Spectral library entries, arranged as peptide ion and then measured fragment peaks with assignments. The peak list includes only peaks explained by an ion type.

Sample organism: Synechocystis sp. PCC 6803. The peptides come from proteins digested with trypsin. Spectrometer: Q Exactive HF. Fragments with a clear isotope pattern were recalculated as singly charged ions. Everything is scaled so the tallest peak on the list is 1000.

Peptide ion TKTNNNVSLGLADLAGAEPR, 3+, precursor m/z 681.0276
1. 143.118 : 67 int(LG-CO)
2. 171.113 : 72 int(LG)
3. 201.123 : 117 int(SL)
4. 255.145 : 87 y2-NH3
5. 272.171 : 508 y2
6. 300.155 : 56 int(LAD)
7. 401.213 : 41 y3
8. 472.251 : 60 y4
9. 529.272 : 1000 y5
10. 600.309 : 740 y6
11. 713.393 : 255 y7
12. 772.396 : 44 b7
13. 828.421 : 466 y8
14. 899.456 : 259 y9
15. 1029.530 : 173 b10
16. 1069.563 : 76 y11
Match confidence: 98%

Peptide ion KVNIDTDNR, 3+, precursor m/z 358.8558
1. 101.108 : 52 a1
2. 175.119 : 147 y1
3. 200.139 : 85 int(NI-CO)
4. 211.144 : 60 b2-NH3
5. 214.118 : 80 int(VN)
6. 228.134 : 66 int(NI)
7. 272.135 : 212 y2-NH3
8. 289.161 : 1000 y2
9. 324.202 : 63 b3-H2O
10. 325.187 : 304 b3-NH3
11. 342.213 : 333 b3
12. 404.188 : 265 y3
13. 427.302 : 165 a4
14. 438.271 : 108 b4-NH3
15. 455.297 : 183 b4
16. 505.236 : 446 y4
17. 570.324 : 83 b5
18. 602.252 : 220 y5-H2O
19. 620.262 : 108 y5
Match confidence: 99%

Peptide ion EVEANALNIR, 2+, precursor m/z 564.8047
1. 102.055 : 307 a1
2. 175.119 : 316 y1
3. 201.087 : 73 int(EA)
4. 201.123 : 1000 a2
5. 211.108 : 308 b2-H2O
6. 229.118 : 112 b2
7. 288.203 : 116 y2
8. 340.150 : 356 b3-H2O
9. 358.159 : 53 b3
10. 385.218 : 136 y3-NH3
11. 402.245 : 330 y3
12. 515.330 : 361 y4
13. 586.366 : 380 y5
14. 596.266 : 107 b6-H2O
15. 683.383 : 64 y6-NH3
16. 700.409 : 729 y6
17. 754.420 : 80 y7-NH3
18. 771.447 : 603 y7
19. 900.488 : 896 y8
Match confidence: 99%

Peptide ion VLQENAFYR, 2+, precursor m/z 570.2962
1. 101.071 : 232 imm Q
2. 136.076 : 245 imm Y
3. 175.119 : 223 y1
4. 185.165 : 781 a2
5. 213.159 : 270 b2
6. 455.213 : 115 y7-H2O++
7. 485.249 : 74 y3
8. 556.287 : 89 y4
9. 670.330 : 364 y5
10. 799.373 : 597 y6
11. 927.430 : 1000 y7
Match confidence: 99%